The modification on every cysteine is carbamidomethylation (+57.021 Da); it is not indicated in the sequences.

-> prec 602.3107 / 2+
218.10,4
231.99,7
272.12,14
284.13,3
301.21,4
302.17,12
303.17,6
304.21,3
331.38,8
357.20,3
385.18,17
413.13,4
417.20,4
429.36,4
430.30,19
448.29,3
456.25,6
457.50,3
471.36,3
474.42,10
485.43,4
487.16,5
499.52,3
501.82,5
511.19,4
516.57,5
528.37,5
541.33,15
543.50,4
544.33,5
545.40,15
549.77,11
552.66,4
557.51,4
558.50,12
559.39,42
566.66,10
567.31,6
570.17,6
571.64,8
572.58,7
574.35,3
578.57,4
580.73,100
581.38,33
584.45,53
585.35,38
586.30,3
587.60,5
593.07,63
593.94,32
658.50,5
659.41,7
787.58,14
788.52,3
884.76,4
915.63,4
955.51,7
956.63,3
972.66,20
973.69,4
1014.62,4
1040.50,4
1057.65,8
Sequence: ACGQEIAK[Carbamyl]GVK
Certainty: fairly high
Theoretical neutral mass: 1202.6078 Da; Precursor error: -0.8 ppm; Matched intensity: 24%; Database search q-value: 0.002; Measured neutral mass: 1202.607 Da
Marked peaks: 272.12 = b3-NH3, 417.20 = b4, 474.42 = y4, 545.40 = y5, 593.07 = parent-H2O++, 658.50 = y6, 659.41 = b6, 787.58 = y7, 788.52 = y7 iso1, 915.63 = y8, 972.66 = y9, 973.69 = y9 iso1, 1040.50 = b10-NH3, 1057.65 = b10

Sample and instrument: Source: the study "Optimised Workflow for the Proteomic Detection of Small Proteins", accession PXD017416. The specimen is from Bacillus subtilis subsp. subtilis str. 168. Cleaved with trypsin. Fragmentation by CID. Expect fragment mass errors of up to 0.5 m/z.